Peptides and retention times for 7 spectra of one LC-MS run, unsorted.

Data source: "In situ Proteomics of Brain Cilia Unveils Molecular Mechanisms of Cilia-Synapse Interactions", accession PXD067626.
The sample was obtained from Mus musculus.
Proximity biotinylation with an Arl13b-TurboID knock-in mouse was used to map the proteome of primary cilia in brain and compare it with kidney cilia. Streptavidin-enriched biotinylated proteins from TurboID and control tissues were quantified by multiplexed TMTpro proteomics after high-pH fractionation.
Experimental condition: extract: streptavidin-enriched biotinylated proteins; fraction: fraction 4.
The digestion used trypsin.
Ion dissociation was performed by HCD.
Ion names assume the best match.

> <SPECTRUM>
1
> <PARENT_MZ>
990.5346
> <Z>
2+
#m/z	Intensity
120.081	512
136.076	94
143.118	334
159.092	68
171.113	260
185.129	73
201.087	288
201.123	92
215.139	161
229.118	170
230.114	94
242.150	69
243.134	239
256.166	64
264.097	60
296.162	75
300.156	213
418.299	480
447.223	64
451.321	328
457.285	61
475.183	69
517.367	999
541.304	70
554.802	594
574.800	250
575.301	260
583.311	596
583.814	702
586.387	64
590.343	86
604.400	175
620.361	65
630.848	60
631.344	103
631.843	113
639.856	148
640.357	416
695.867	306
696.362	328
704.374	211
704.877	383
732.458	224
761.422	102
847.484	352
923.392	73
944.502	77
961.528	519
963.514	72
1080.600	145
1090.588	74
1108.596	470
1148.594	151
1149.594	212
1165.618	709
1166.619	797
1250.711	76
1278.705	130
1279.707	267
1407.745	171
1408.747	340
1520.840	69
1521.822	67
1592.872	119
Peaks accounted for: b1 = 418.299; b2 = 517.367; b3 = 604.400; b4 = 732.458; b5 = 847.484; b6 = 961.528; b7 = 1108.596; b8 = 1165.618; b9 = 1278.705; b10 = 1407.745; b11 = 1520.840; y2-H2O = 201.087; y3-H2O = 300.156; b3-H2O = 586.387; b6-NH3 = 944.502; b7-H2O = 1090.588; b8-NH3 = 1148.594; a7 = 1080.600; a9 = 1250.711; internal-AAV = 242.150; internal-LAA = 256.166; internal-FGLE = 447.223; F immonium = 120.081; b8-NH3 13C = 1149.594; b8 13C = 1166.619
Rank 1: [TMTpro]-LVSQDNFGLELAAVEA - 0.99
Eluted at 81.2 min

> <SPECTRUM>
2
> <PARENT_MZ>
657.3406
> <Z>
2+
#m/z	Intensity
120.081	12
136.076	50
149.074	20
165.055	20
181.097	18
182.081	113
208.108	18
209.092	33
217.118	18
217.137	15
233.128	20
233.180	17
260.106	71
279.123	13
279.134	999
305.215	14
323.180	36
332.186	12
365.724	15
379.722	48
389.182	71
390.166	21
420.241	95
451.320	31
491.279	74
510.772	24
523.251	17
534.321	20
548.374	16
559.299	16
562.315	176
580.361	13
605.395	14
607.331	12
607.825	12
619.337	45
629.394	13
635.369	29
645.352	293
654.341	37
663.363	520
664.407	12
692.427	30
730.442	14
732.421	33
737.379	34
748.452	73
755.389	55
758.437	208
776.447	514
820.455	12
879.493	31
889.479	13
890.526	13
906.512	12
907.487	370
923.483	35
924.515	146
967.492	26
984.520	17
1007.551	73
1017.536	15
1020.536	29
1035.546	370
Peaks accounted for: y1 = 182.081; y2 = 279.134; b1 = 420.241; b2 = 491.279; b3 = 562.315; b4 = 663.363; b5 = 776.447; b6 = 907.487; b7 = 1035.546; y3-H2O = 389.182; y3-NH3 = 390.166; b4-H2O = 645.352; b5-H2O = 758.437; b6-H2O = 889.479; b7-H2O = 1017.536; a3 = 534.321; a4 = 635.369; a5 = 748.452; a6 = 879.493; a7 = 1007.551; internal-MQ = 260.106; Y immonium = 136.076; intact tag = 305.215
Rank 1: [TMTpro]-DAATIMQPY - 0.99
Eluted at 55.6 min

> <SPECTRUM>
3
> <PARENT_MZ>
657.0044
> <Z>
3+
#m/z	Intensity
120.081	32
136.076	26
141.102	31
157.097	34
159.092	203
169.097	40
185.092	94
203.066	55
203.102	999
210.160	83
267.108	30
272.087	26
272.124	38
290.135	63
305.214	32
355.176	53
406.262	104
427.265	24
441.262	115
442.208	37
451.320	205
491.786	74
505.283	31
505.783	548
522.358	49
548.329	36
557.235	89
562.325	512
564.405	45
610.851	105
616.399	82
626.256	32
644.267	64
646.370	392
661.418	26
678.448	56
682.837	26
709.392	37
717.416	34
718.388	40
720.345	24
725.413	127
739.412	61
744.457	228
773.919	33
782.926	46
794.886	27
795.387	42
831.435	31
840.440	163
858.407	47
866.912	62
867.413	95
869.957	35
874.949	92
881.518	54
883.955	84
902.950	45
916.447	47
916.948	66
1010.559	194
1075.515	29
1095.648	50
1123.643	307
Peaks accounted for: y2 = 203.102; y3 = 290.135; b1 = 406.262; b3 = 616.399; b4 = 744.457; b5 = 881.518; b5²⁺ = 441.262; b6 = 1010.559; b6²⁺ = 505.783; b7 = 1123.643; b7²⁺ = 562.325; b8²⁺ = 610.851; b9²⁺ = 646.370; b10²⁺ = 739.412; b11²⁺ = 782.926; b12²⁺ = 840.440; b13²⁺ = 883.955; y2-H2O = 185.092; y3-H2O = 272.124; b11-H2O²⁺ = 773.919; b12-H2O²⁺ = 831.435; b13-H2O²⁺ = 874.949; a7 = 1095.648; internal-PA-CO = 141.102; internal-PA = 169.097; internal-SD = 203.066; internal-HE = 267.108; internal-PAW = 355.176; internal-PAWS = 442.208; internal-PAWSD = 557.235; internal-PAWSDS = 644.267; internal-PLQHEL = 718.388; W immonium = 159.092; intact tag = 305.214
Rank 1: [TMTpro]-TPLQHELPAWSDSPS - 0.99
Eluted at 67.1 min

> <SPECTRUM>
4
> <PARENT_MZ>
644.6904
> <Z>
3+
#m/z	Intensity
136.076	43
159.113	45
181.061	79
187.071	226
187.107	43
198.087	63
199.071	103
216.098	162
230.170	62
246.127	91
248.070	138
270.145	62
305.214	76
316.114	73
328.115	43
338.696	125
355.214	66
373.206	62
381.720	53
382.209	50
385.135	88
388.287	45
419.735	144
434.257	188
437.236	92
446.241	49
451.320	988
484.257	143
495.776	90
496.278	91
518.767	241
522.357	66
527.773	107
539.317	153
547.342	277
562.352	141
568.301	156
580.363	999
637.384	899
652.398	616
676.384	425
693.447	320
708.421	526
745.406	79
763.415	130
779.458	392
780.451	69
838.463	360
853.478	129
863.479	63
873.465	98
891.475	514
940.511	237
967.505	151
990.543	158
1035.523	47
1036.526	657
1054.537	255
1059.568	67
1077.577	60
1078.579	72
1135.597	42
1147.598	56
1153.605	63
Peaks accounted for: y1 = 451.320; y2 = 580.363; y3 = 637.384; y4 = 708.421; y5 = 779.458; b2 = 539.317; b3 = 652.398; b5 = 838.463; b6 = 967.505; b7 = 1054.537; b8 = 1153.605; y2-H2O = 562.352; y5-NH3²⁺ = 381.720; y8-NH3 = 1077.577; b7-H2O = 1036.526; b8-H2O = 1135.597; internal-SV-CO = 159.113; internal-GE = 187.071; internal-SV = 187.107; internal-GEE = 316.114; intact tag = 305.214; y8-NH3 13C = 1078.579
Rank 1: [TMTpro]-SFIGEESVAAGEK[TMTpro] - 0.99
Eluted at 55.7 min

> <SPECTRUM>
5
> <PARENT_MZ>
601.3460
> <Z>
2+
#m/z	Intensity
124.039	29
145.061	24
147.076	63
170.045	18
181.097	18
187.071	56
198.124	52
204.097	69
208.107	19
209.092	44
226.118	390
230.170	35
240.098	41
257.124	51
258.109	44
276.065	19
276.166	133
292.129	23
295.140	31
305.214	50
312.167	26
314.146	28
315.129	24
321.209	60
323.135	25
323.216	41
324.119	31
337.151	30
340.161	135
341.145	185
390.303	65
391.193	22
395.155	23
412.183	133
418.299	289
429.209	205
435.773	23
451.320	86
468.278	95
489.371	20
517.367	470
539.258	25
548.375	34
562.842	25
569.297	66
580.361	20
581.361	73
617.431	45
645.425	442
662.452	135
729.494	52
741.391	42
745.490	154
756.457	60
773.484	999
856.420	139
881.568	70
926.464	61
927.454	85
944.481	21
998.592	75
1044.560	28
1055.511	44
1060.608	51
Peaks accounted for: y2 = 204.097; y4 = 429.209; b1 = 418.299; b2 = 517.367; b3 = 645.425; b4 = 773.484; b6 = 998.592; y2-NH3 = 187.071; y3-H2O = 314.146; y3-NH3 = 315.129; y4-NH3 = 412.183; b4-NH3 = 756.457; a1 = 390.303; a2 = 489.371; a3 = 617.431; a4 = 745.490; internal-QP-CO = 198.124; internal-QP = 226.118; internal-QQ = 257.124; internal-PQN = 340.161; intact tag = 305.214
Rank 1: [TMTpro]-LVQQPQNA - 0.98
Eluted at 29.7 min

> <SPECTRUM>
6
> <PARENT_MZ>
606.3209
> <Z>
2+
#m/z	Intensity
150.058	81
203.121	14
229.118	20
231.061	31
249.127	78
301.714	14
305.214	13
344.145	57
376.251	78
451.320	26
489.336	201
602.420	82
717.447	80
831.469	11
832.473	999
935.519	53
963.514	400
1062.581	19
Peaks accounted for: y1 = 150.058; y2 = 249.127; b1 = 376.251; b2 = 489.336; b3 = 602.420; b4 = 717.447; b5 = 832.473; b6 = 963.514; b7 = 1062.581; a6 = 935.519; internal-LD = 229.118; internal-DD = 231.061; internal-LDD = 344.145; intact tag = 305.214
Rank 1: [TMTpro]-AILDDMVM - 0.99
Eluted at 78.4 min

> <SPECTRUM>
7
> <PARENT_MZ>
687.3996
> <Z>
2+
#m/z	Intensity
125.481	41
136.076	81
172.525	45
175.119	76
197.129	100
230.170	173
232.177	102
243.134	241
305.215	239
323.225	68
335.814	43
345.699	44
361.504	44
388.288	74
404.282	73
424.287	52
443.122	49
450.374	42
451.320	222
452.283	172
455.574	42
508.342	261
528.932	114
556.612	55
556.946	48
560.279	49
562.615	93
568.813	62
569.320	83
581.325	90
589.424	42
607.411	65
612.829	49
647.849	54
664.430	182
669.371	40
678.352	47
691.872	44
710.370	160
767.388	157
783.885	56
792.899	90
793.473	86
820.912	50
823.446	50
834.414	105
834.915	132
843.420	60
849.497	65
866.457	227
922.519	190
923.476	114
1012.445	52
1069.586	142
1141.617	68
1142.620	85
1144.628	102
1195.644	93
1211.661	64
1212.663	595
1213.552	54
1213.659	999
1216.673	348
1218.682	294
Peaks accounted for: y1 = 451.320; y2 = 508.342; y3 = 607.411; y4 = 664.430; y5 = 793.473; y6 = 922.519; b1 = 452.283; b2 = 581.325; b3 = 710.370; b4 = 767.388; b5 = 866.457; b6 = 923.476; a1 = 424.287; intact tag = 305.215
Rank 1: [TMTpro]-FEEGVGK[TMTpro] - 0.99
Eluted at 39.5 min